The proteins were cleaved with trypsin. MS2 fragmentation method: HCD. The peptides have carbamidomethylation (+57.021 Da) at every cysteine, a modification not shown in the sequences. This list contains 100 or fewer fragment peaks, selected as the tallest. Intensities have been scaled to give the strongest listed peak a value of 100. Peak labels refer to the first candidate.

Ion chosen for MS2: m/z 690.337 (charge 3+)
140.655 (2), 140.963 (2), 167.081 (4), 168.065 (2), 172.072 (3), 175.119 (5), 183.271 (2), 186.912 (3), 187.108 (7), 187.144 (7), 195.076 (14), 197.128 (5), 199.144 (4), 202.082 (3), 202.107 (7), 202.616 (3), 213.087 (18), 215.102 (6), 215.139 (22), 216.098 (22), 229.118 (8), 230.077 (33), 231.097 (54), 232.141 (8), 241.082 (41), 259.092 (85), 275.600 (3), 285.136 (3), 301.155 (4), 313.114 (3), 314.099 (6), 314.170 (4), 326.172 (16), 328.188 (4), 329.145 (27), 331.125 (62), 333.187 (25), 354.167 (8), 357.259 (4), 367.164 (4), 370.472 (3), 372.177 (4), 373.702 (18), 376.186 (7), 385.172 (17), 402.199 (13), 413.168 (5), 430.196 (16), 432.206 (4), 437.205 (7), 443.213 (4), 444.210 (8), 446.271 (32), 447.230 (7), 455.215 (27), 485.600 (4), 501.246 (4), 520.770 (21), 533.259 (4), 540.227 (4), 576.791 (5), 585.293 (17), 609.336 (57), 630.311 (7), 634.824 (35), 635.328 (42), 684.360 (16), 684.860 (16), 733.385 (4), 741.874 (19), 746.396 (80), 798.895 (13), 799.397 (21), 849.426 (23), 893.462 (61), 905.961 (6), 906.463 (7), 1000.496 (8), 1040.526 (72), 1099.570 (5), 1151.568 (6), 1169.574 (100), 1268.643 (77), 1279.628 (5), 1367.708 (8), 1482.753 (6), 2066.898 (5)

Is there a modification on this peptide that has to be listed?
Nope.

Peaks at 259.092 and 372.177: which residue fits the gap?
The residue matching the gap of 113.085 is leucine or isoleucine (L/I), residue mass 113.084.

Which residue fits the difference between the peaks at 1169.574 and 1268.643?
The gap equals 99.069 and corresponds to valine (V), which has a residue mass of 99.068.

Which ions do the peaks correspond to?
* 175.119 = y1 +R
* 232.141 = y2 +G
* 333.187 = y3 +T
* 446.271 = y4 +L
* 609.336 = y5 +Y
* 746.396 = y6 +H
* 373.702 = y6^2+
* 893.462 = y7 +F
* 1040.526 = y8 +F
* 520.770 = y8^2+
* 1169.574 = y9 +E
* 585.293 = y9^2+
* 1268.643 = y10 +V
* 634.824 = y10^2+
* 1367.708 = y11 +V
* 684.360 = y11^2+
* 741.874 = y12^2+ +D
* 798.895 = y13^2+ +N
* 849.426 = y14^2+ +T
* 905.961 = y15^2+ +I
* 259.092 = b2 +EE
* 372.177 = b3 +I
* 1151.568 = y9-H2O
* 241.082 = b2-H2O
* 354.167 = b3-H2O
* 455.215 = b4-H2O
* 231.097 = a2
* 187.108 = int DV-CO
* 187.144 = int IT-CO
* 197.128 = int IT-H2O
* 199.144 = int VV
* 202.082 = int ND-CO
* 215.102 = int DV
* 215.139 = int IT
* 216.098 = int TN
* 229.118 = int VE
* 230.077 = int ND
* 285.136 = int FH
* 313.114 = int TND-H2O
* 314.170 = int DVV
* 328.188 = int VVE
* 329.145 = int NDV
* 331.125 = int TND
* 376.186 = int VEF
* 430.196 = int TNDV
* 432.206 = int FFH
* 443.213 = int DVVE
* 444.210 = int ITND
* 635.328 = y10^2+ M+1
* 684.860 = y11^2+ M+1
* 799.397 = y13^2+ M+1
* 906.463 = y15^2+ M+1

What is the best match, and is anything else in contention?
EEITNDVVEFFHYLTGR, confident

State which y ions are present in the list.
y1, y2, y3, y4, y5, y6, y7, y8, y9, y10, y11, y12, y13, y14 and y15.